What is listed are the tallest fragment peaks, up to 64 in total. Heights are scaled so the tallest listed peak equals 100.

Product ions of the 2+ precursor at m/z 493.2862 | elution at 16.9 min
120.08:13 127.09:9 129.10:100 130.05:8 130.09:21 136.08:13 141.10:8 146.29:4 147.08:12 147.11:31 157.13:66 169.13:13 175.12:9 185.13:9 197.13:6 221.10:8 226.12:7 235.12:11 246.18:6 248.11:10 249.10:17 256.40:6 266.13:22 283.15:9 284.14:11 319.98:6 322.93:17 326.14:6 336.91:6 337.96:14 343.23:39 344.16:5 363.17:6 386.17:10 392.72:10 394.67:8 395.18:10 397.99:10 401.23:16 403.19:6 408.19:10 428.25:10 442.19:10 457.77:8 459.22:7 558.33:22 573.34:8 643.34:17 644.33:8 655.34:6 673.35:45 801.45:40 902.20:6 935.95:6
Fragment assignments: {"y(1)-H2O": 129.10, "y(1)-NH3": 130.09, "y(1)": 147.11, "a(2)": 157.13, "internal PV-CO": 169.13, "b(2)": 185.13, "internal PV": 197.13, "internal QP": 226.12, "y(2)": 246.18, "y(3)": 343.23, "y(7)-NH3 2+": 392.72, "y(7) 2+": 401.23, "b(4)": 428.25, "y(8) 2+": 457.77, "internal KDSQ": 459.22, "y(5)": 558.33, "b(6)": 643.34, "y(6)-H2O": 655.34, "y(6)": 673.35, "y(7)": 801.45}
Candidate: ALKDSQPVK 0.99
Monoisotopic mass: 984.5604 Da | Mass error: -2.6 ppm | Share of listed intensity explained: 60% | Backbone bonds with an ion: 7 of 8 | Precursor neutral mass: 984.558 Da | Residues whose order the peaks leave open: S5-Q6

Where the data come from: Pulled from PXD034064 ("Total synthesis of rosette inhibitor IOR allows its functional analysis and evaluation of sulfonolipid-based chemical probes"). Proteins were cut into peptides with trypsin.